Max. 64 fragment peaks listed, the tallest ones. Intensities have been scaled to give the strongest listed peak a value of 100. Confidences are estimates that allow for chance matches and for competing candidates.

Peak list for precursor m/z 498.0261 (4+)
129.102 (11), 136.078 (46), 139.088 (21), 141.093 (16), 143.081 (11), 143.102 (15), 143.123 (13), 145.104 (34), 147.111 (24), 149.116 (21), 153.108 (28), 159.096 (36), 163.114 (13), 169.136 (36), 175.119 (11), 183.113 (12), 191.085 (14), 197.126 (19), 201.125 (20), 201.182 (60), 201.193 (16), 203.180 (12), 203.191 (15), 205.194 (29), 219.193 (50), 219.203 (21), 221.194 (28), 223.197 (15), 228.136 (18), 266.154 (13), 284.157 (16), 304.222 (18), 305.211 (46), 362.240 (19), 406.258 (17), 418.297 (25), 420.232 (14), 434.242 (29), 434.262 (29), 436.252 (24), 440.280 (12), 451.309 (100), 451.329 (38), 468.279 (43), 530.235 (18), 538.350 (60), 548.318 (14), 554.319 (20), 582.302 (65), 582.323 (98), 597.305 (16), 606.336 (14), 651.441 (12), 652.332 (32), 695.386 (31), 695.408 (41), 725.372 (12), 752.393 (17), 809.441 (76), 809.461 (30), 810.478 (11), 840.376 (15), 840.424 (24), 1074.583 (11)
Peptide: (+304.21)-YNINPVSMDISK(+304.21)
Match probability: 0.99
Modifications: an iTRAQ 8-plex tag on the N-terminus and an iTRAQ 8-plex tag on K12
Error: -5.5 ppm
Share of listed intensity explained: 26%
Bonds covered: 6 of 11
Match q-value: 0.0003
Peak annotations:
538.350: y2+
651.441: y3+
468.279: b1+
582.323: b2+
695.408: b3+
809.441: b4+
695.386: y10-H2O++
1074.583: b7-H2O+
440.280: a1+
530.235: int. PVSMD
136.078: immonium Y

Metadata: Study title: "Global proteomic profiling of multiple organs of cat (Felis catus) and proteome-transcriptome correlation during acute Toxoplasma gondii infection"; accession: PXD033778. Species: Felis catus. Conditions of this sample: time: 7 days post-infection. Proteins were cut into peptides with trypsin. Source instrument: TripleTOF 5600.